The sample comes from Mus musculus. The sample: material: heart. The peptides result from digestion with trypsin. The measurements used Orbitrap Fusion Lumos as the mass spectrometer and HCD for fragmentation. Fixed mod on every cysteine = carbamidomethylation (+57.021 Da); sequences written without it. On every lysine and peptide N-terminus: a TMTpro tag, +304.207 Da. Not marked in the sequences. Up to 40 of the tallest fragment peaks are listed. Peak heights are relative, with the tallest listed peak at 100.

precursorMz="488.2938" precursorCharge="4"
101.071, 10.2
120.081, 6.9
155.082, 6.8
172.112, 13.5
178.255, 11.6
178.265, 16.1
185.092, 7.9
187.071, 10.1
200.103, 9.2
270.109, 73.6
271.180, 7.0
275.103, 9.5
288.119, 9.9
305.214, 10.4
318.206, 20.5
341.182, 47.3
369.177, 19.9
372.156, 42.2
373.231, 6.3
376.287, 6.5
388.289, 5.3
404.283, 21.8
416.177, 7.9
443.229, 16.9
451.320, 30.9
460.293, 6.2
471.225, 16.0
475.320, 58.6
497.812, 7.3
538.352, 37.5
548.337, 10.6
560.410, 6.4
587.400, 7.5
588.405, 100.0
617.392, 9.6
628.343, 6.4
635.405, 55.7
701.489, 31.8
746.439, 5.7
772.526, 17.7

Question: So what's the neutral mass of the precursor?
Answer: First m/z − 1.00728, then × 4: 1949.146 Da.

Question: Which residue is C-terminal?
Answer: Lysine [K].

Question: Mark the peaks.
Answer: b3 = 588.405, int(TGE-H2O) = 270.109, b2 = 475.320, y3 = 635.405, y2 = 538.352, b4 = 701.489, y1 = 451.320, b1 = 404.283, y3²⁺ = 318.206, b5 = 772.526, cleaved tag = 305.214, imm(Q) = 101.071, int(GE) = 187.071, int(TGE) = 288.119, y3-H2O = 617.392, int(AQ) = 200.103, int(QTGE) = 416.177, int(PS) = 185.092, a1 = 376.287, a3 = 560.410, y4-H2O²⁺ = 373.231, y4-NH3 = 746.439

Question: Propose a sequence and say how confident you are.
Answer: {"VALIAQTGEQPSK": 0.99}

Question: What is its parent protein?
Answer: Protein 4.2 (Epb42, P49222), residues 59 to 71.

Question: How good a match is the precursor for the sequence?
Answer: Theory gives m/z 488.2933; the error is then +0.9 ppm.

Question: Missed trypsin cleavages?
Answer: There are none.

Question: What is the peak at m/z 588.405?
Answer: The m/z 588.405 peak is b3, meaning the first 3 residues (VAL), charge 1+.